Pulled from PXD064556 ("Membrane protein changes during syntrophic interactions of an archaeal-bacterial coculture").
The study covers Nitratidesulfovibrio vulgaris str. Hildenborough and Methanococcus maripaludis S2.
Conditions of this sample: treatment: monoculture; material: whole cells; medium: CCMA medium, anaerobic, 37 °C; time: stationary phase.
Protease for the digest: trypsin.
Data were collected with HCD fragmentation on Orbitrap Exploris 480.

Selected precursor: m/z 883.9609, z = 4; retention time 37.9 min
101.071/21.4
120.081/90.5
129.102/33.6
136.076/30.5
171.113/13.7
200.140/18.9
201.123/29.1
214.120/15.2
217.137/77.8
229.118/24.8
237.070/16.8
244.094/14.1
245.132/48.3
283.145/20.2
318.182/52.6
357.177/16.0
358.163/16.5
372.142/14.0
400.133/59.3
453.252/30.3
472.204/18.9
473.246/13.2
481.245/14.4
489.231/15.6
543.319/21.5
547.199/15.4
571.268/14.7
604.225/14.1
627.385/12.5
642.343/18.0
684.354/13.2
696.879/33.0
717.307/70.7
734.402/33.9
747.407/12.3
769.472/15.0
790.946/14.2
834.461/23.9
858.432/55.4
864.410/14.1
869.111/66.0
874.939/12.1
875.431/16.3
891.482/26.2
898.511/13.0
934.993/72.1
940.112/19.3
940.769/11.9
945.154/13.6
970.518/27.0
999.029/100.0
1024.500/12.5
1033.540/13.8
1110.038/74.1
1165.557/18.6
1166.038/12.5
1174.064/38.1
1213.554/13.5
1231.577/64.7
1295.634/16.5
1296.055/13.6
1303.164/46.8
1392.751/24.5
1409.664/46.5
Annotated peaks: y5+ 543.319 | y14+ 1392.751 | y14++ 696.879 | y15++ 747.407 | y25++ 1303.164 | y25+++ 869.111 | b2+ 245.132 | b4+ 473.246 | y1-H2O+ 129.102 | a2+ 217.137 | int LDE 358.163 | imm. Q 101.071 | imm. Y 136.076
Best hit: MILDEVNIPVYAQHMDAVTPGSSTGHILPDALK
Confidence: 60%
Alternative assignments: anything else, 40%